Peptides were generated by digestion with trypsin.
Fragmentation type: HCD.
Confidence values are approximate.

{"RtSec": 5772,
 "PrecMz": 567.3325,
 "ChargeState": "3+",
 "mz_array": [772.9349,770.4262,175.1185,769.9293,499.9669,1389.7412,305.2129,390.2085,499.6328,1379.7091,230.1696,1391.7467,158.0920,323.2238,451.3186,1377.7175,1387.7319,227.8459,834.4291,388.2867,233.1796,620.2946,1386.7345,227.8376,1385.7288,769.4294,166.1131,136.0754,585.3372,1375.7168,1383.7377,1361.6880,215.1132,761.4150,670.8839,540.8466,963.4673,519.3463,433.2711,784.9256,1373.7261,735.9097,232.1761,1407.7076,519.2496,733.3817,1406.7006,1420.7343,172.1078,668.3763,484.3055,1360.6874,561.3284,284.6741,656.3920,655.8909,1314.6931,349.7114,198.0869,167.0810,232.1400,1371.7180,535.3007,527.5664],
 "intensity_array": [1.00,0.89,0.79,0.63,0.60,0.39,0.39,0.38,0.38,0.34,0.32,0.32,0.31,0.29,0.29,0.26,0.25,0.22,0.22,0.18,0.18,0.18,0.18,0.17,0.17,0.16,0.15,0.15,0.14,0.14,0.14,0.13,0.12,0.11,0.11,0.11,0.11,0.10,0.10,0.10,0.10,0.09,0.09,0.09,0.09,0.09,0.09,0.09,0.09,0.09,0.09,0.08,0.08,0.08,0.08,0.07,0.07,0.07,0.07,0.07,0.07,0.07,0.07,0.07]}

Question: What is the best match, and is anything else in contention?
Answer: [TMTpro]-K[TMTpro]ETITESAGR, probability 99%

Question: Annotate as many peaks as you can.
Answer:
y1	175.12
whole tag	305.21
y4	390.21
y1-NH3	158.09
y8	834.43
y6	620.29
y2-NH3	215.11
b4²⁺	540.85
y9	963.47
y5	519.25
y7	733.38
b3²⁺	484.31
precursor-H2O³⁺	561.33
b6²⁺ isotope	656.39
b6²⁺	655.89
y2	232.14

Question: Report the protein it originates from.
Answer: Calcium load-activated calcium channel (TMCO1, Q9UM00), residues 105 to 114.

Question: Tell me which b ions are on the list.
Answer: b3, b4 and b6.